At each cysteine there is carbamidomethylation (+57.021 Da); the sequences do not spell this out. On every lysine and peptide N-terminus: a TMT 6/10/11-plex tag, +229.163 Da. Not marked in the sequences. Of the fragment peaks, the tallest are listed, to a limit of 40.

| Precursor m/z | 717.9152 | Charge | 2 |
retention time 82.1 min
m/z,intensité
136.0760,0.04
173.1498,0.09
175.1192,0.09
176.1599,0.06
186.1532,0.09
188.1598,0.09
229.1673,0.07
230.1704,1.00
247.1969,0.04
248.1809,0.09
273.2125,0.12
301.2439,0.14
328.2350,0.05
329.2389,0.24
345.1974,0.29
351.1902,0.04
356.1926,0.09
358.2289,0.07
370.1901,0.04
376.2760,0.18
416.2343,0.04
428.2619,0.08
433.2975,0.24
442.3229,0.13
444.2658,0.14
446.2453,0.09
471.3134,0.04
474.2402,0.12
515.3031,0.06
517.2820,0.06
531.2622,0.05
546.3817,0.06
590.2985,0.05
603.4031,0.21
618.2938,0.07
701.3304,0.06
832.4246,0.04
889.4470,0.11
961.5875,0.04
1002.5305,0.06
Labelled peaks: y1 (376.2760) | y2 (433.2975) | y3 (546.3817) | y4 (603.4031) | y8 (961.5875) | b1 (345.1974) | b2 (474.2402) | b3 (531.2622) | b4 (618.2938) | b6 (832.4246) | b7 (889.4470) | b8 (1002.5305) | b5-H2O (701.3304) | a2 (446.2453) | a4 (590.2985) | tag ion (230.1704)
Sequence: DEGSTIGIGK
P(correct): 0.99
Not ruled out: none
Calculated mass: 1433.8132 Da; Precursor error: +1.9 ppm; Bond coverage: 8 of 9; Residues the ladder does not order: T5-I6

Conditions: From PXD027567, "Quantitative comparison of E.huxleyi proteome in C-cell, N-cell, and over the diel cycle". Derived from Emiliania huxleyi. The peptides result from digestion with trypsin. These are HCD spectra acquired on Q Exactive HF.